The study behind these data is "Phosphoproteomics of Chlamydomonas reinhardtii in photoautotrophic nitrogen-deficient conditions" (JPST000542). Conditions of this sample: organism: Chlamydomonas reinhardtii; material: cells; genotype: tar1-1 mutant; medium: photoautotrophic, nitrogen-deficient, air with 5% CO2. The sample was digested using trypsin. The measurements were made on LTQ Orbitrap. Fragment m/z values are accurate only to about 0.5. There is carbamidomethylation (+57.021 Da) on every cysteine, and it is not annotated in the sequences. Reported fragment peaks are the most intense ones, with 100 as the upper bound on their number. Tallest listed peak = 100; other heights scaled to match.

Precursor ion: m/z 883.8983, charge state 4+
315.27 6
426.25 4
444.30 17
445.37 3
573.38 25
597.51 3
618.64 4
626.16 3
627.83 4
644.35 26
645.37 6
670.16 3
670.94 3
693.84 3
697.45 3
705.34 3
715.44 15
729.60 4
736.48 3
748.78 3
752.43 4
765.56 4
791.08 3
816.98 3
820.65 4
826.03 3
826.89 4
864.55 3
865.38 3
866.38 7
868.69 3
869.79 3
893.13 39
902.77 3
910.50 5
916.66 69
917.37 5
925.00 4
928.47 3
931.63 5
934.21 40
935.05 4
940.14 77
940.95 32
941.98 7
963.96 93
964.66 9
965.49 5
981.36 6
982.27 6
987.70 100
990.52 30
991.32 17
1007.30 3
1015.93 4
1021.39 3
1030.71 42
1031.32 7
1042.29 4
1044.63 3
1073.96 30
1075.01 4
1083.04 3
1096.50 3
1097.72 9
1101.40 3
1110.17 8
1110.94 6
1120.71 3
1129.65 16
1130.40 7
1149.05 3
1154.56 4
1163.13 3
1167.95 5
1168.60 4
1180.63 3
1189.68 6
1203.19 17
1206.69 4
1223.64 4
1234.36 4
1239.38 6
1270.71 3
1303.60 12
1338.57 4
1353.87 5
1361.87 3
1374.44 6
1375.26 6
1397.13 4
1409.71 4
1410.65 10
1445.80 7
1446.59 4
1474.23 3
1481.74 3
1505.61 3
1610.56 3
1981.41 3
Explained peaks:
315.27: y3+
444.30: y4+
573.38: y5+
644.35: y6+
715.44: y7+
928.47: y10+
1073.96: y22++
1101.40: b12+
934.21: b18++
990.52: b19++
1203.19: b24++
1409.71: b29++
426.25: y4-H2O+
697.45: y7-H2O+
910.50: y10-H2O+
1129.65: y23-H2O++
964.66: y30-H3PO4+++
820.65: b17-H3PO4++
1189.68: b25-H3PO4++
445.37: y4+ isotope
645.37: y6+ isotope
Shortlist:
1) TGQEAGQEGGADREAS[+79.9663]LELPAGEAAEAAAAAEEPAK, probability 0.60
2) T[+79.9663]GQEAGQEGGADREASLELPAGEAAEAAAAAEEPAK, probability 0.35